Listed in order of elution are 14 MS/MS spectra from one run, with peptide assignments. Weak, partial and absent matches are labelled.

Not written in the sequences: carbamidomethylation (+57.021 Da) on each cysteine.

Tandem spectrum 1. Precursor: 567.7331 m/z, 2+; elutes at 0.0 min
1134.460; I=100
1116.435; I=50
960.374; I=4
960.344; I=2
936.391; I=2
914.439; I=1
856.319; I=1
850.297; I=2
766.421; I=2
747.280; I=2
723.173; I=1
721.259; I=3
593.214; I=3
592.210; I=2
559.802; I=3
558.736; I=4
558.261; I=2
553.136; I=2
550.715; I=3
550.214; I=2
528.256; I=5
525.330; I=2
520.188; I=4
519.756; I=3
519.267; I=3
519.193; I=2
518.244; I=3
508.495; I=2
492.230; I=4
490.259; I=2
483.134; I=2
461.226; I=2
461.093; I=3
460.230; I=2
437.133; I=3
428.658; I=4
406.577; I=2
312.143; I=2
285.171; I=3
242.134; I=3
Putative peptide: QREESY(+79.97)SR (80%)
Peak labels: y4 592.21; y5 +E 721.26; y6 +E 850.30; b2 +QR 285.17; b7 960.34; prec-H2O(2+) 558.74; prec 1134.46

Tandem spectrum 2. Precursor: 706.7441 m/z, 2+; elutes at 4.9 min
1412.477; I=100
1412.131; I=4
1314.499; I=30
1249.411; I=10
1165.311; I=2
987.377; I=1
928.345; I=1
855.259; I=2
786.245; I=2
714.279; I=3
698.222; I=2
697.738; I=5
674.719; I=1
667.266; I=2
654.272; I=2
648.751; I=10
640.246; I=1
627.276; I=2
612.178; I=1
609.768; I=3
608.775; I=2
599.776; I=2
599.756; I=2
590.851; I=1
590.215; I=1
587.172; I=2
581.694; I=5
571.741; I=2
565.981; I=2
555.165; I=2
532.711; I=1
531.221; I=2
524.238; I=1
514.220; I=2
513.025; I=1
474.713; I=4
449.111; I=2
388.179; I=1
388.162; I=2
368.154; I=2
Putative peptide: YSHS(+79.97)GSSS(+79.97)PDTK (60%) / YSHS(+79.97)GSSSPDT(+79.97)K (30%)
Peak labels (top candidate): y6 714.28; y10(2+) 581.69; y11 +S 1249.41; b3 +YSH 388.16; b4 +S(+79.97) 555.17; b5 +G 612.18; b7 +SS 786.25; b10 +S(+79.97)PD 1165.31; y10-H3PO4(2+) 532.71; b8-H3PO4 855.26; prec-H2O(2+) 697.74; prec-NH3(2+) 698.22; prec 1412.48

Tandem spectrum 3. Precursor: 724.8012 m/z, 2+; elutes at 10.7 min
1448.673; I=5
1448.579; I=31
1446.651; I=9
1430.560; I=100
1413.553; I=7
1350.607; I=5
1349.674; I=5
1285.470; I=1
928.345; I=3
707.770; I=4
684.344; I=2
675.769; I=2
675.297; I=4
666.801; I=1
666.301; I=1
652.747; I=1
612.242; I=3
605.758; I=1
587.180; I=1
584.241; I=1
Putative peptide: QPGHTNY(+79.97)SSYSK (25%) / QPGHTNYSSY(+79.97)SK (15%) / QPGHTNYSS(+79.97)YSK (5%) / QPGHTNYSSYS(+79.97)K (5%)
Peak labels (top candidate): y7 928.35; y10(2+) +GHT 612.24; b11-NH3 1285.47; prec 1448.58

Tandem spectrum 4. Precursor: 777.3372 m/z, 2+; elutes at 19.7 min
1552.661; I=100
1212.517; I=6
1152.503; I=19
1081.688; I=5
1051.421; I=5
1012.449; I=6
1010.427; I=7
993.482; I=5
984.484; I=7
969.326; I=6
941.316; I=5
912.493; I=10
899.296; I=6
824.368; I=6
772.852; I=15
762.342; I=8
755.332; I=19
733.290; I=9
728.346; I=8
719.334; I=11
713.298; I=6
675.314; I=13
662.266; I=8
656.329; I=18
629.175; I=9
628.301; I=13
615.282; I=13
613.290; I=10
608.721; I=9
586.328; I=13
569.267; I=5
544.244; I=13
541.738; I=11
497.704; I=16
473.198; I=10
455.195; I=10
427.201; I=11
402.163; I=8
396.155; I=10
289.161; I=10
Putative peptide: SGDAAAAADAS(+79.97)PSLNR (99%)
Peak labels: y2 +NR 289.16; y5 +PSL 586.33; y7 +AS(+79.97) 824.37; y9 +AD 1010.43; y11 +AA 1152.50; b5 402.16; b6 +A 473.20; b7 +A 544.24; b8 +A 615.28; y14-H3PO4(2+) 656.33; b6-H2O 455.20; prec-H3PO4(2+) 728.35

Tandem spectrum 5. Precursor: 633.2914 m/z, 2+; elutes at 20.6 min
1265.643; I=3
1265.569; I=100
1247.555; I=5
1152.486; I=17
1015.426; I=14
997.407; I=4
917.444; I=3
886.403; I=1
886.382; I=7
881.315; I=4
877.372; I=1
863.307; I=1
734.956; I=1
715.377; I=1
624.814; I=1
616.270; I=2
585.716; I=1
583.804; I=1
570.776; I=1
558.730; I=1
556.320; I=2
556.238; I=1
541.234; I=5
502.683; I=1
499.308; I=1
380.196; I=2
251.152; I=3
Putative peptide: LHESY(+79.97)GNPLR (95%)
Peak labels: y4 499.31; y5 +G 556.32; y7 +SY(+79.97) 886.38; y8 +E 1015.43; y9 +H 1152.49; b2 +LH 251.15; b3 +E 380.20; b7 881.32; y8-H2O 997.41; b7-H2O 863.31; prec 1265.57

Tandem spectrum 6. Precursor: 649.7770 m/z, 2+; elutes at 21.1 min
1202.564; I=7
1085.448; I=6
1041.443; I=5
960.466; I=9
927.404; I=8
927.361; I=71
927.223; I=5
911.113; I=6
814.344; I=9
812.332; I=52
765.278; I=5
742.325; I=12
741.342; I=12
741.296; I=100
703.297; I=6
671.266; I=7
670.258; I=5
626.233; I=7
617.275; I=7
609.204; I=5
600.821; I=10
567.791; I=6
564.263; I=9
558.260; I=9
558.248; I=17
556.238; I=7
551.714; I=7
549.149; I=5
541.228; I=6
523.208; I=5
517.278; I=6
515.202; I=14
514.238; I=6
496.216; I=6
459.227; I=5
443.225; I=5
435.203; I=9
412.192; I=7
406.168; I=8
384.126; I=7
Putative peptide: GSNLDAPEPY(+79.97)R (90%)
Peak labels: y3 +PY(+79.97)R 515.20; y5 +PE 741.30; y6 +A 812.33; y7 +D 927.36; b6 558.25; y4-H2O 626.23; b6-NH3 541.23

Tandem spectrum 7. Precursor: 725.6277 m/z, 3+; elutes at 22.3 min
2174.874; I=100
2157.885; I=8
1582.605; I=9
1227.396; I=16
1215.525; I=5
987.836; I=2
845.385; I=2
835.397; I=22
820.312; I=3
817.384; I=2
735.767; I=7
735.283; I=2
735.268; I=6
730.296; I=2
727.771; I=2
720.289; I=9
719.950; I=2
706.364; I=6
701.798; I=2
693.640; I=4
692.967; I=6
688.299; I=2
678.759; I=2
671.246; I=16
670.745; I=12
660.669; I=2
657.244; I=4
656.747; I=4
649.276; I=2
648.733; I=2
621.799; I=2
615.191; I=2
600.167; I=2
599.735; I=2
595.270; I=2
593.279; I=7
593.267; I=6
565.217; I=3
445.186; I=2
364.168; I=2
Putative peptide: TGVHHY(+79.97)S(+79.97)GNNIELGTACGK (65%) / T(+79.97)GVHHY(+79.97)SGNNIELGTACGK (15%) / T(+79.97)GVHHYS(+79.97)GNNIELGTACGK (5%)
Peak labels (top candidate): y3 +CGK 364.17; y6 +GTA 593.27; y7 +L 706.36; y8 +E 835.40; b10 1227.40; b11(2+) +I 670.75; b12(2+) +E 735.27; b13 +L 1582.61; b14(2+) +G 820.31; y8-H2O 817.38; b10-H3PO4(2+) 565.22; prec-H3PO4(3+) 692.97; prec-NH3(3+) 719.95; prec 2174.87; b11(2+) iso1 671.25; b12(2+) iso1 735.77

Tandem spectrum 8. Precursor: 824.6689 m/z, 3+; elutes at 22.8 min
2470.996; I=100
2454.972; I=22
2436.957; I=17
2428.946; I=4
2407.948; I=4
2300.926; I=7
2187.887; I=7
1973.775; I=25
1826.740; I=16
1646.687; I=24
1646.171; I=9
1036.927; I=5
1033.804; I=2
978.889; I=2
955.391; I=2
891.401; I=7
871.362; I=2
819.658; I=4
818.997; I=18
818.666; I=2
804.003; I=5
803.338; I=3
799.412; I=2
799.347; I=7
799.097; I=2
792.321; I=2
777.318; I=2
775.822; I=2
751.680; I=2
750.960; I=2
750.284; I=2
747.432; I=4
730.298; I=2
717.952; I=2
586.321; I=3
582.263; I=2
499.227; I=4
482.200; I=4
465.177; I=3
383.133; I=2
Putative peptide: GNNNVM(+15.99)SNYEAY(+79.97)KPSTGAMGDR (35%) / GNNNVM(+15.99)SNY(+79.97)EAYKPSTGAMGDR (25%)
Peak labels (top candidate): y9 891.40; y16 1826.74; y17 +M(+15.99) 1973.78; y18(2+) +V 1036.93; y20 +NN 2300.93; b5 499.23; y8-NH3 777.32; b4-NH3 383.13; b5-NH3 482.20; b6-CH4SO 582.26; prec-CH4SO(3+) 803.34; prec-H2O(3+) 818.67; prec-NH3(3+) 819.00

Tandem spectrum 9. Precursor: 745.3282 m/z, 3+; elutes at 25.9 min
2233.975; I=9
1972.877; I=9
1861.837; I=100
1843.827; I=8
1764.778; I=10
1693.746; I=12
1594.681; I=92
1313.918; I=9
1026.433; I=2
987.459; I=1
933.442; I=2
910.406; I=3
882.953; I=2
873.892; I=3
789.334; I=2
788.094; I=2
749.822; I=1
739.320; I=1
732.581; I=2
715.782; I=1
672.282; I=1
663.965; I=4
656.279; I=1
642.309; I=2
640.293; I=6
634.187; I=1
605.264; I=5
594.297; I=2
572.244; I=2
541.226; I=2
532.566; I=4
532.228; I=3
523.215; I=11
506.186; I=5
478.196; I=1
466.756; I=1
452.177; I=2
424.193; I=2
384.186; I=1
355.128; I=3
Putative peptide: EDQPAVPGETQGDSY(+79.97)FTGKK (90%)
Peak labels: y7 910.41; y11(2+) 656.28; y14 +PGE 1594.68; y15 +V 1693.75; y16 +A 1764.78; y17 +P 1861.84; y18(3+) +Q 663.97; b5 541.23; b6 +V 640.29; y14-NH3(2+) 789.33; y16-H2O(2+) 873.89; y17-H2O 1843.83; y18-NH3 1972.88; b3-H2O 355.13; b4-H2O 452.18; b5-H2O 523.22; prec-H2O(3+) 739.32; prec 2233.98

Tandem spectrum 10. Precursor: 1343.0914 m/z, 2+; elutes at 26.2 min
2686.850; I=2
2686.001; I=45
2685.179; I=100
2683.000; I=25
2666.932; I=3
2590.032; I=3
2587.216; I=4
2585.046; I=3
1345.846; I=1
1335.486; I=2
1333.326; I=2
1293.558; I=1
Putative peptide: ATEETGQAQSGQANCQGLS(+79.97)PVSVASK (35%) / ATEETGQAQSGQANCQGLSPVS(+79.97)VASK (10%) / ATEETGQAQSGQANCQGLSPVSVAS(+79.97)K (10%)
Peak labels (top candidate): prec 2685.18

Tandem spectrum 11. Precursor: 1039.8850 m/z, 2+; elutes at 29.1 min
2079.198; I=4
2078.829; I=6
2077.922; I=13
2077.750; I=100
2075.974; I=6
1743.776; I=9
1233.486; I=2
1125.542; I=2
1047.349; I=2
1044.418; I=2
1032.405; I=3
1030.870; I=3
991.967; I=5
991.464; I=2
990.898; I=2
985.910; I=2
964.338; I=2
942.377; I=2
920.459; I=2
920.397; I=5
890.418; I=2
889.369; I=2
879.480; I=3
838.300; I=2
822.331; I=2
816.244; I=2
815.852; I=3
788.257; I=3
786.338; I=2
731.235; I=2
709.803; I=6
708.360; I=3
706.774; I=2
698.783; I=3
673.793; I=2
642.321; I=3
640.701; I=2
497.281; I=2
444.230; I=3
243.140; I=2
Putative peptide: KMADTSS(+79.97)MDEDFESDYK (25%) / KMADTS(+79.97)SMDEDFESDYK (20%) / KMADT(+79.97)SSMDEDFESDYK (10%)
Peak labels (top candidate): y8 1032.41; b9 1047.35; prec-H3PO4(2+) 990.90; prec-H2O(2+) 1030.87

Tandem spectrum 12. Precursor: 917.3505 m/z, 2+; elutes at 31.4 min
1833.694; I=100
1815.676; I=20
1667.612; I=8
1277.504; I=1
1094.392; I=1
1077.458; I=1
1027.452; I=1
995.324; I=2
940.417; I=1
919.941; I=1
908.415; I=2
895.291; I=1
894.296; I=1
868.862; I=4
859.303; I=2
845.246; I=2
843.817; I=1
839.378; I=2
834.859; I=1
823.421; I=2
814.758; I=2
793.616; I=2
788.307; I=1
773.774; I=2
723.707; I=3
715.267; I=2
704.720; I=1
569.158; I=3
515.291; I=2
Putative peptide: EESAHWVTHTSY(+79.97)CF (65%) / EESAHWVTHTS(+79.97)YCF (15%) / EESAHWVTHT(+79.97)SYCF (10%)
Peak labels (top candidate): y6 894.30; y7 +T 995.32; y8 +V 1094.39; y12(2+) 788.31; b7 839.38; b8 +T 940.42; b9 +H 1077.46; y13-H2O(2+) 843.82; prec 1833.69

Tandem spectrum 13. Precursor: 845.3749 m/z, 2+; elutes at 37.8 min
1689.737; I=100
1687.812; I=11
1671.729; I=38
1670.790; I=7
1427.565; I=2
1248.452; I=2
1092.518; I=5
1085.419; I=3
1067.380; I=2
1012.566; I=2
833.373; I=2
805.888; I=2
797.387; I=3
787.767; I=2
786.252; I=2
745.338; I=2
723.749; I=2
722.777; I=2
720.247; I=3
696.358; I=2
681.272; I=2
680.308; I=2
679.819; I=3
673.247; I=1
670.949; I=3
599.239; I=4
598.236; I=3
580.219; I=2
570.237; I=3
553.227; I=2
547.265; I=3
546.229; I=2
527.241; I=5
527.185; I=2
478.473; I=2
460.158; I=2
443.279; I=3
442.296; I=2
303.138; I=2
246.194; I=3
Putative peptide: EAMEHPY(+79.97)FYPVVK (90%)
Peak labels: y4 442.30; y8 1092.52; y10(2+) +EH 679.82; y11(2+) +M 745.34; b5 598.24; b9 1248.45; b10(2+) +P 673.25; b11(2+) +V 722.78; b5-H2O 580.22; b8-H2O 1067.38; a5 570.24; prec 1689.74

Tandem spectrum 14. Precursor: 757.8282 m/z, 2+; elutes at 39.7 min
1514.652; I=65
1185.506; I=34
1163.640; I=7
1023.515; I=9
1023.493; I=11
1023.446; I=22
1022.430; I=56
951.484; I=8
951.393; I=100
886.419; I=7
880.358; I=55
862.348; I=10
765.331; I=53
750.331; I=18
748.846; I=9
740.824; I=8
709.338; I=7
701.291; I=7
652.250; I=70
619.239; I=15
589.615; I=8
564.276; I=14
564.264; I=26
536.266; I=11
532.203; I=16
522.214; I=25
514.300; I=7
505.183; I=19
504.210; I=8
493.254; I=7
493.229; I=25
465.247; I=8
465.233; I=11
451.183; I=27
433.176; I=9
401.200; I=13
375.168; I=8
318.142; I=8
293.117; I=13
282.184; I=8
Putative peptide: ISEYAADIFY(+79.97)SR (99%)
Peak labels: y3 +Y(+79.97)SR 505.18; y4 +F 652.25; y5 +I 765.33; y6 +D 880.36; y7 +A 951.39; y8 +A 1022.43; y9 +Y 1185.51; y11(2+) +SE 701.29; b4 493.23; b5 +A 564.26; b7 +AD 750.33; y6-H2O 862.35; a4 465.23; prec 1514.65; SEYA internal 451.18

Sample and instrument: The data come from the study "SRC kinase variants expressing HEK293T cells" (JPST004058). This sample is of Homo sapiens origin. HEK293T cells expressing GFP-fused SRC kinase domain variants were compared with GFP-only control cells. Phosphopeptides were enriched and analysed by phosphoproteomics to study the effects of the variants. Conditions of this sample: strain: HEK293T; material: cell lysate; extract: TiO2 phosphopeptide enrichment. The proteins underwent trypsin digestion.